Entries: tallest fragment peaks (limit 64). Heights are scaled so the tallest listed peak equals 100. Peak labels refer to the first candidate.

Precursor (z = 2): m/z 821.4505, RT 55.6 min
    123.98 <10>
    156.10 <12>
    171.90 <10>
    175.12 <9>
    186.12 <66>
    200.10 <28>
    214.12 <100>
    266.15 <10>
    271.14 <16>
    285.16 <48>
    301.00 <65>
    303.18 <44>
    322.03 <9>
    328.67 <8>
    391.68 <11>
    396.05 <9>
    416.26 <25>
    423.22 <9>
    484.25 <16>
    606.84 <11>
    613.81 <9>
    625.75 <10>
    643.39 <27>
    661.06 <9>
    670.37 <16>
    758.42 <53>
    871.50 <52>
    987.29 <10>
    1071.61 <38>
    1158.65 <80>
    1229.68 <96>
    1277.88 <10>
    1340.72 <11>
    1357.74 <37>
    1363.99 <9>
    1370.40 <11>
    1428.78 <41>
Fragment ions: {"y1": 175.12, "a2": 186.12, "int AQ": 200.10, "b2": 214.12, "int AQA": 271.14, "b3": 285.16, "y3": 303.18, "y4": 416.26, "b5": 484.25, "y6": 643.39, "b12²⁺": 670.37, "y7": 758.42, "y8": 871.50, "y9": 1071.61, "y10": 1158.65, "y11": 1229.68, "y12-NH3": 1340.72, "y12": 1357.74, "y13": 1428.78}
Peptide: NVAQASK(+72.02)LDNLLGAR
Confidence in the match: good, 90%
Modified residues: lactylation on K7 | Calculated monoisotopic mass: 1640.8846 Da | Precursor mass error: +1.1 ppm | Observed mass: 1640.886 Da | Order not fixed by the main ion series: N1-V2, N10-L11, G13-A14

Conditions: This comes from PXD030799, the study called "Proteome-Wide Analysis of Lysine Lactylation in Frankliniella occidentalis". The sample under study is from Frankliniella sp. BIOUG14947-G11. Sample conditions: material: whole insect; extract: anti-lactyllysine immunoaffinity enrichment. Enzyme: trypsin. Instrument used: Q Exactive HF. Fragmentation used: HCD.